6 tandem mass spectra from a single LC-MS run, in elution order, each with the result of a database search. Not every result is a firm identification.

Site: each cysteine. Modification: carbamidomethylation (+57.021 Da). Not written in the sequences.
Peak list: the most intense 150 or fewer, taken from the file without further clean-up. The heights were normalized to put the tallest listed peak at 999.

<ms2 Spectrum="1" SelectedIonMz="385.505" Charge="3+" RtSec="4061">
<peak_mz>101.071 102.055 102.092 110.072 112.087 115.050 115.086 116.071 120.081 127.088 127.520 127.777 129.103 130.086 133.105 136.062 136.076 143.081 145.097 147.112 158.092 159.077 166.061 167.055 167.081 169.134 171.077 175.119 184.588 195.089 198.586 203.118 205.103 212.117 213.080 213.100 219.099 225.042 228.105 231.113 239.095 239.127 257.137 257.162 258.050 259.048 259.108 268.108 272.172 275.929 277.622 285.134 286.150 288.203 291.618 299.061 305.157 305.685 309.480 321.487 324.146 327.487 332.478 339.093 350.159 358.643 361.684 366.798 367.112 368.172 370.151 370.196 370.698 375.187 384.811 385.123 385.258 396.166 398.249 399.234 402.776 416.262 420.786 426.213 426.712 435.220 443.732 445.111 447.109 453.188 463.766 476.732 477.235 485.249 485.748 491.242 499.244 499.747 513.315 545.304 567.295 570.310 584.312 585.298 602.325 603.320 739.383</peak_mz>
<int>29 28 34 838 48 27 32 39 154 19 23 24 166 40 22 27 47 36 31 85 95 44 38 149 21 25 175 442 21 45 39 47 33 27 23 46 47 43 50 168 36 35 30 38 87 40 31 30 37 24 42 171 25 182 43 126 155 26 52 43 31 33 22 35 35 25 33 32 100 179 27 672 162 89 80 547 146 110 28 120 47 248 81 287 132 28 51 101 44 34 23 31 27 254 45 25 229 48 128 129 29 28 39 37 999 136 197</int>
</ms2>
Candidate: ST[+79.9663]FHGEQLR (0.70) or S[+79.9663]TFHGEQLR (0.30)
Peak assignments (first sequence):
| m/z | ion |
|---|---|
| 602.325 | y5 |
| 110.072 | Imm-H |
| 370.196 | y6++ |
| 175.119 | y1 |
| 485.249 | y8-H3PO4++ |
| 416.262 | y3 |
| 739.383 | y6 |
| 288.203 | y2 |
| 171.077 | b2-H3PO4 |
| 285.134 | internal FH |
| 370.698 | y6++ isotope |
| 120.081 | Imm-F |
| 545.304 | y4 |
| 399.234 | y3-NH3 |
| 158.092 | y1-NH3 |
| 443.732 | y7++ |
| 228.105 | b4-H3PO4++ |
| 112.087 | Imm-R-NH3 |
| 485.748 | y8-H3PO4++ isotope |
| 195.089 | internal HG |
| 584.312 | y5-H2O |
| 585.298 | y5-NH3 |
| 361.684 | y6-NH3++ |
| 257.137 | internal FH-CO |
| 101.071 | Imm-Q |
| 102.055 | Imm-E |
| 398.249 | y3-H2O |
| 435.220 | y7-NH3++ |

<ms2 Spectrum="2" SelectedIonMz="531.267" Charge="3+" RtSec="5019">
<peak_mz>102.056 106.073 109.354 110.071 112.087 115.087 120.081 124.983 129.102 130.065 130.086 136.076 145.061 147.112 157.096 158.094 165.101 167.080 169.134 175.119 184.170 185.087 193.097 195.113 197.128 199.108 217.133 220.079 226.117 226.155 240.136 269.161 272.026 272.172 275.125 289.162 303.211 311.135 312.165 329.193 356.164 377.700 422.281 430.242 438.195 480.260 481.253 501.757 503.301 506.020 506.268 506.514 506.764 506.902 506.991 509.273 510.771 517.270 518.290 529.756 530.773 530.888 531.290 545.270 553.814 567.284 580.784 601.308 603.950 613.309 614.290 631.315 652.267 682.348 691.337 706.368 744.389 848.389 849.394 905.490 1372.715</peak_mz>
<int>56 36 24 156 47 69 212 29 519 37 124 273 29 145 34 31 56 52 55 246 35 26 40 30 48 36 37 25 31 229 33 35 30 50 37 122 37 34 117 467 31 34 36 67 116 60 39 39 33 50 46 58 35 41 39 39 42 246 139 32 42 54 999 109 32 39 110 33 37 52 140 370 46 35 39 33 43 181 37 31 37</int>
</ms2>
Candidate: SGTT[+79.9663]PKPVINSTPGR (0.70) or SGT[+79.9663]TPKPVINSTPGR (0.20) or S[+79.9663]GTTPKPVINSTPGR (0.05)
Peak assignments (first sequence):
| m/z | ion |
|---|---|
| 329.193 | y3 |
| 631.315 | y6 |
| 175.119 | y1 |
| 517.270 | y5 |
| 848.389 | b8 |
| 614.290 | y6-NH3 |
| 312.165 | y3-NH3 |
| 430.242 | y4 |
| 165.101 | y3++ |
| 613.309 | y6-H2O |
| 112.087 | Imm-R-NH3 |
| 652.267 | b6 |
| 744.389 | y7 |
| 849.394 | b8 isotope |
| 158.094 | y1-NH3 |
| 145.061 | b2 |

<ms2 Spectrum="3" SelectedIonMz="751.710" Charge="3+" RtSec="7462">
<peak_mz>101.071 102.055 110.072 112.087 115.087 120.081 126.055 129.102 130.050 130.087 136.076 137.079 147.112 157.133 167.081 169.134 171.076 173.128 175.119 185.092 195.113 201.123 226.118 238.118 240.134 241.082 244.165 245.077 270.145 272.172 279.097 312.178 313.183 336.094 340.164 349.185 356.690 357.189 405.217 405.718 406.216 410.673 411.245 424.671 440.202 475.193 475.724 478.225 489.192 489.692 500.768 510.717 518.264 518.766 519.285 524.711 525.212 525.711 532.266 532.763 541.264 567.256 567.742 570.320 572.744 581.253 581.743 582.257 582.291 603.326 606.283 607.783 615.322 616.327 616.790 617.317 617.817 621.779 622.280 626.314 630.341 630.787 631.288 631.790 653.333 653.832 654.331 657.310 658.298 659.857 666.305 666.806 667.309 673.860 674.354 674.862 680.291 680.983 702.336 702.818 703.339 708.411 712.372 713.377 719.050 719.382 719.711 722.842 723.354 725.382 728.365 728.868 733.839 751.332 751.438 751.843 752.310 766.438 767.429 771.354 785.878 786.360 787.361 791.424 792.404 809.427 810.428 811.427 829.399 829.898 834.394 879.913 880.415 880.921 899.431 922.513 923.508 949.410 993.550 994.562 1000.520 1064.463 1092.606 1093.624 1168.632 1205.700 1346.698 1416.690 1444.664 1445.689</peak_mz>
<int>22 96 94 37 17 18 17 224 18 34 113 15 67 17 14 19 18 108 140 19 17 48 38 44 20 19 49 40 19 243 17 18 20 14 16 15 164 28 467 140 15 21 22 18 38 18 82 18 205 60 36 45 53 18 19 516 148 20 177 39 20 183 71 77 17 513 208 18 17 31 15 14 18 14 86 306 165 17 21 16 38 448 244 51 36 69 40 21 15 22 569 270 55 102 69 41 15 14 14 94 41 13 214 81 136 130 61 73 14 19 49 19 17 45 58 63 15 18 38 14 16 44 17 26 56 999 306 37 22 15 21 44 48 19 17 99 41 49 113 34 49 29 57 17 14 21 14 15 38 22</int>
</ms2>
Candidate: RRHS[+79.9663]CAEALVALPPGASPQR (0.98)
Peak assignments:
| m/z | ion |
|---|---|
| 809.427 | y8 |
| 666.305 | b11++ |
| 524.711 | b8++ |
| 581.253 | b9++ |
| 405.217 | y8++ |
| 630.787 | b10++ |
| 617.317 | b11-H3PO4++ |
| 810.428 | y8 isotope |
| 666.806 | b11++ isotope |
| 631.288 | b10++ isotope |
| 712.372 | y7 |
| 489.192 | b7++ |
| 532.266 | b9-H3PO4++ |
| 617.817 | b11-H3PO4++ isotope |
| 356.690 | y7++ |
| 525.212 | b8++ isotope |
| 405.718 | y8++ isotope |
| 175.119 | y1 |
| 719.050 | precursor-H3PO4+++ |
| 719.382 | precursor-H3PO4+++ isotope |
| 993.550 | y10 |
| 673.860 | b12-H3PO4++ |
| 922.513 | y9 |
| 102.055 | Imm-E |
| 110.072 | Imm-H |
| 475.724 | b8-H3PO4++ |
| 713.377 | y7 isotope |
| 722.842 | b12++ |
| 719.711 | precursor-H3PO4+++ 2nd isotope |
| 489.692 | b7++ isotope |
| 1092.606 | y11 |
| 792.404 | y8-NH3 |
| 667.309 | b11++ 2nd isotope |
| 631.790 | b10++ 2nd isotope |
| 923.508 | y9 isotope |
| 532.763 | b9-H3PO4++ isotope |
| 440.202 | b7-H3PO4++ |
| 226.118 | internal PQ |
| 112.087 | Imm-R-NH3 |
| 811.427 | y8 2nd isotope |
| 994.562 | y10 isotope |
| 357.189 | y7++ isotope |
| 101.071 | Imm-Q |
| 622.280 | b10-NH3++ |
| 1205.700 | y12 |
| 525.711 | b8++ 2nd isotope |
| 185.092 | internal SP |
| 519.285 | b4-H3PO4 |
| 424.671 | b6++ |
| 615.322 | y6 |
| 572.744 | b9-NH3++ |
| 195.113 | internal PP |
| 621.779 | b10-H2O++ |
| 340.164 | b5-H3PO4++ |
| 406.216 | y8++ 2nd isotope |
| 616.327 | y6 isotope |
| 167.081 | internal SP-H2O |

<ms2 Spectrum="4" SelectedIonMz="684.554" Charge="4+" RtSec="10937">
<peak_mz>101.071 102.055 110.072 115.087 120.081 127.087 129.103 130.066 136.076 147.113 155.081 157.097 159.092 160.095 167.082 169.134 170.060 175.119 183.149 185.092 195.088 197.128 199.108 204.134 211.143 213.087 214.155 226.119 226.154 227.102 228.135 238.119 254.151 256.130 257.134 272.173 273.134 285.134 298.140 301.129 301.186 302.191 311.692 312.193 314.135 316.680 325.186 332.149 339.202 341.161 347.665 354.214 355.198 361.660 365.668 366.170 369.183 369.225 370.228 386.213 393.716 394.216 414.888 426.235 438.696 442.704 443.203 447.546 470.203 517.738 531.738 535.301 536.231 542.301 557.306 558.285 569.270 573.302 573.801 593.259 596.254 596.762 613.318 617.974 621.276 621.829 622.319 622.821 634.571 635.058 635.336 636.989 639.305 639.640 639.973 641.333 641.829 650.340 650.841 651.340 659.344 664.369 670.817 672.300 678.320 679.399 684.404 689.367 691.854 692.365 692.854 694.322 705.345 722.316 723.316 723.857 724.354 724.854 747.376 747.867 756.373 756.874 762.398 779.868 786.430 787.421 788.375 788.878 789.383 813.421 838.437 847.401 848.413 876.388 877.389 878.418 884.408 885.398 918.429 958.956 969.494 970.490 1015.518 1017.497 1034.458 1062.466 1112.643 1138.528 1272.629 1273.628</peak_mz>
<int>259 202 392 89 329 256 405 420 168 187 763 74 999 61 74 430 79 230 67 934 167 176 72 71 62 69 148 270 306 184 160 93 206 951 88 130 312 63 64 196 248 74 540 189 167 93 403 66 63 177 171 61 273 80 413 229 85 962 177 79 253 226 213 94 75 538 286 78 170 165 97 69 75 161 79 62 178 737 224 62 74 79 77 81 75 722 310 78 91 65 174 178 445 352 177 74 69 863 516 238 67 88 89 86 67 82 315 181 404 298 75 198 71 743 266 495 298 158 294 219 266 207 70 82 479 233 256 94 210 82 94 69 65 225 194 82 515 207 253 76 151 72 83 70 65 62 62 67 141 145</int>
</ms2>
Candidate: HGHFGWPGWEM[+15.9949]GPPGNWS[+79.9663]PRPPR (0.99)
Peak assignments:
| m/z | ion |
|---|---|
| 159.092 | Imm-W |
| 369.225 | y3 |
| 650.340 | y12-H3PO4++ |
| 722.316 | b6 |
| 573.302 | y10-H3PO4++ |
| 621.829 | y11-H3PO4++ |
| 311.692 | y5++ |
| 650.841 | y12-H3PO4++ isotope |
| 723.857 | y13-H3PO4++ |
| 110.072 | Imm-H |
| 120.081 | Imm-F |
| 724.354 | y13-H3PO4++ isotope |
| 723.316 | b6 isotope |
| 788.375 | y14-H3PO4++ |
| 651.340 | y12-H3PO4++ 2nd isotope |
| 175.119 | y1 |
| 876.388 | b8 |
| 573.801 | y10-H3PO4++ isotope |
| 102.055 | Imm-E |
| 694.322 | a6 |
| 877.389 | b8 isotope |
| 312.193 | y5++ isotope |
| 341.161 | internal GWP |
| 370.228 | y3 isotope |
| 470.203 | internal PGWE |
| 314.135 | b3-H2O |
| 195.088 | b2 |
| 724.854 | y13-H3PO4++ 2nd isotope |
| 272.173 | y2 |
| 531.738 | b9++ |
| 788.878 | y14-H3PO4++ isotope |
| 670.817 | y11++ |
| 361.660 | b6++ |
| 447.546 | y11+++ |
| 536.231 | b5 |
| 438.696 | b8++ |
| 596.254 | b10++ |
| 332.149 | b3 |
| 1062.466 | b9 |
| 160.095 | Imm-W isotope |

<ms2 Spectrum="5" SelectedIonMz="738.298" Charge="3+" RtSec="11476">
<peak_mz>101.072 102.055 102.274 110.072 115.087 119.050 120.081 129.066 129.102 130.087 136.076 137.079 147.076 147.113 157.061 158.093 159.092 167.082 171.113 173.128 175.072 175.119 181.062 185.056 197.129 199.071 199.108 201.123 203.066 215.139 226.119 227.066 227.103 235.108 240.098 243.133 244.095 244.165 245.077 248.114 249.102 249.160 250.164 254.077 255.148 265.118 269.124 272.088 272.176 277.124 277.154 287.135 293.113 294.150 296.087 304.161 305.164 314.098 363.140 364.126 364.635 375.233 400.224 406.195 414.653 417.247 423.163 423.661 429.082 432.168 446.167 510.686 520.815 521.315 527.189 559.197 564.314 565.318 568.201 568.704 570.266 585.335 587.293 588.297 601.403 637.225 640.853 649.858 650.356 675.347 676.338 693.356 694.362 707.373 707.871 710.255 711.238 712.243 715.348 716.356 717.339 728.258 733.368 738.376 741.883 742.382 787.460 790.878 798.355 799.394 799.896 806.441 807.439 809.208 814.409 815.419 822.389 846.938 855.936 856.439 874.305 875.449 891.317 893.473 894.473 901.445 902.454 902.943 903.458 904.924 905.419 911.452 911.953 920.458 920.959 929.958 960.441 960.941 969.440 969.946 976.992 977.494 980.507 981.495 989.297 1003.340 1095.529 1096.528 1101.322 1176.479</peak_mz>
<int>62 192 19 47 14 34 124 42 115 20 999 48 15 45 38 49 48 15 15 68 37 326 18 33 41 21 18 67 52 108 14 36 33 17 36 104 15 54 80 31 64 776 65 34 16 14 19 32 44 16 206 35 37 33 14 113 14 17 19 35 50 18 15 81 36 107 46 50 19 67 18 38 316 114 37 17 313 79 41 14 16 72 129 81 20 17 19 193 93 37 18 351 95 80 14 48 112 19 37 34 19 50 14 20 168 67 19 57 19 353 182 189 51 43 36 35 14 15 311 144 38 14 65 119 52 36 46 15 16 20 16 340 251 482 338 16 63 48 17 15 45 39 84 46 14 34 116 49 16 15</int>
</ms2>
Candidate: QHDYS[+79.9663]DYEDSSLEFLER (0.99)
Peak assignments:
| m/z | ion |
|---|---|
| 136.076 | Imm-Y |
| 693.356 | y5 |
| 175.119 | y1 |
| 564.314 | y4 |
| 102.055 | Imm-E |
| 806.441 | y6 |
| 120.081 | Imm-F |
| 893.473 | y7 |
| 1095.529 | y9 |
| 304.161 | y2 |
| 417.247 | y3 |
| 694.362 | y5 isotope |
| 980.507 | y8 |
| 565.318 | y4 isotope |
| 101.072 | a1 |
| 894.473 | y7 isotope |
| 807.439 | y6 isotope |
| 364.635 | b6-H3PO4++ |
| 728.258 | b6-H3PO4 |
| 158.093 | y1-NH3 |
| 1096.528 | y9 isotope |
| 137.079 | Imm-Y isotope |
| 110.072 | Imm-H |
| 809.208 | b6-NH3 |
| 568.201 | b9-H3PO4++ |
| 510.686 | b8-H3PO4++ |
| 527.189 | b4-NH3 |
| 675.347 | y5-H2O |
| 287.135 | y2-NH3 |
| 364.126 | b3-NH3 |
| 248.114 | b2-H2O |
| 363.140 | b3-H2O |
| 446.167 | b7-H3PO4++ |
| 1101.322 | b8-NH3 |
| 989.297 | b7 |
| 568.704 | b9-H3PO4++ isotope |
| 305.164 | y2 isotope |

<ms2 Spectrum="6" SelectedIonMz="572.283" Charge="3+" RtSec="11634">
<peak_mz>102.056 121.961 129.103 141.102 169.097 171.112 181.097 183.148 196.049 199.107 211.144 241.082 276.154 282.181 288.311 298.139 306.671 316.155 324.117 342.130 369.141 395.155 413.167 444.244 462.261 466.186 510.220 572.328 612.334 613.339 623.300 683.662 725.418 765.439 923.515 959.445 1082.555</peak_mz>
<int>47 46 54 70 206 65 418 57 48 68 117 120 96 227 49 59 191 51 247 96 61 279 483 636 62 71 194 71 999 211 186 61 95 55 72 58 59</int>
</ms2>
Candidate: [+42.0106]-S[+79.9663]ETAPLAPTIPAPAEK (0.80) or [+42.0106]-SET[+79.9663]APLAPTIPAPAEK (0.20)
Peak assignments (first sequence):
| m/z | ion |
|---|---|
| 612.334 | y6 |
| 444.244 | y4 |
| 413.167 | b4-H3PO4 |
| 181.097 | internal PT-H2O |
| 282.181 | internal APL |
| 613.339 | y6 isotope |
| 169.097 | internal AP |
| 510.220 | b5-H3PO4 |
| 306.671 | y6++ |
| 623.300 | b6-H3PO4 |
| 241.082 | b2-H3PO4 |
| 211.144 | internal PL |
| 276.154 | y2 |
| 342.130 | b3-H3PO4 |
| 725.418 | y7 |
| 923.515 | y9 |
| 141.102 | internal AP-CO |
| 199.107 | internal PT |
| 171.112 | internal PT-CO |
| 462.261 | y9++ |
| 298.139 | internal PAE |
| 183.148 | internal PL-CO |
| 129.103 | y1-H2O |
| 102.056 | Imm-E |

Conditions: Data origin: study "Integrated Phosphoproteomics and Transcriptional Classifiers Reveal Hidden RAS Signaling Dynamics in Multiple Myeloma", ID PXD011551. Source species: Homo sapiens. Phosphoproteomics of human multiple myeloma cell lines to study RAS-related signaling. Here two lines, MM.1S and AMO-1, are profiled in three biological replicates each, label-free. Cells lysed in guanidine HCl, trypsin digested, desalted on C18, phosphopeptides enriched by Fe3+-IMAC; nanoLC 3.5 h gradient on C18, Q Exactive Plus, data-dependent HCD, label-free. Experimental condition: health: multiple myeloma; strain: MM.1S; extract: phosphopeptide enrichment (Fe3+-IMAC). Cleaved with trypsin. Recorded with HCD fragmentation (instrument: Q Exactive Plus).